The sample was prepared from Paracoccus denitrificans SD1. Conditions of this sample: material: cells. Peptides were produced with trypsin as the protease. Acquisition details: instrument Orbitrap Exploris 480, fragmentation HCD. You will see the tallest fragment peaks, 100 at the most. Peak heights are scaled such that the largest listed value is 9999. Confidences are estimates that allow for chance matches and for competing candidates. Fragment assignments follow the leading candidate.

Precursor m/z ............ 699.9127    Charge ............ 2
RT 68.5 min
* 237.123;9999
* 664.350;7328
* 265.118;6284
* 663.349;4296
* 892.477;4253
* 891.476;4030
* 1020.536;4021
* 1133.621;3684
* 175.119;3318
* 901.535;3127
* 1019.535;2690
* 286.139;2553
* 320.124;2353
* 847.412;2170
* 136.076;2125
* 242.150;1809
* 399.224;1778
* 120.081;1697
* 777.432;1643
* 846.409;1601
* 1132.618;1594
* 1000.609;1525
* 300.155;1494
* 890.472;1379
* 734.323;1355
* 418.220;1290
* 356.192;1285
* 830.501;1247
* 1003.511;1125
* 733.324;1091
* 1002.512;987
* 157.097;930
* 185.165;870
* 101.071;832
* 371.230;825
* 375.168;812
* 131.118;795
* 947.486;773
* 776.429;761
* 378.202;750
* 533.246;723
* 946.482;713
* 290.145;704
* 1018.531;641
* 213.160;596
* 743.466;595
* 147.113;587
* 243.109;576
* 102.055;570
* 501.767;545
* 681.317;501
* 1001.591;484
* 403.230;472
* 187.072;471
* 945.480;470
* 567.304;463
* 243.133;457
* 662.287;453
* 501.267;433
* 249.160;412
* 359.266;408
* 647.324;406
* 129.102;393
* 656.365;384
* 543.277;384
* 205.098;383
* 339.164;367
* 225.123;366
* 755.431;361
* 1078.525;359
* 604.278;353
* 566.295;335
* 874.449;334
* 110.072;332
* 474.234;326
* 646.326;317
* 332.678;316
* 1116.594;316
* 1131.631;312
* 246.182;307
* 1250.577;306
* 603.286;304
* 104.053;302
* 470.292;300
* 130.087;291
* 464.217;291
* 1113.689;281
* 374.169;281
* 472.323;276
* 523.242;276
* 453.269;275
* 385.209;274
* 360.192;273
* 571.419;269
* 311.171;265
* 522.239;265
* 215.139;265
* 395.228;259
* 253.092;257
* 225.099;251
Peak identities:
m/z 147.113: y1+
m/z 246.182: y2+
m/z 359.266: y3+
m/z 571.419: y5+
m/z 743.466: y7+
m/z 830.501: y8+
m/z 901.535: y9+
m/z 1000.609: y10+
m/z 1113.689: y11+
m/z 157.097: b2+
m/z 286.139: b3+
m/z 399.224: b4+
m/z 656.365: b7+
m/z 130.087: y1-NH3+
m/z 129.102: a2+
m/z 371.230: a4+
m/z 102.055: Imm-E
Peptide: VGELVASGDIVLVK (prob. 90%)
Monoisotopic mass: 1397.8130 Da; Error: -1.5 ppm; Intensity explained: 14%; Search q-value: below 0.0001; Protein match: UDP-N-acetylmuramoyl-tripeptide--D-alanyl-D-alanine ligase (murF, A1AZK5); Observed mass: 1397.811 Da; Order taken from the database: V1-G2, G8-D9, I10-V11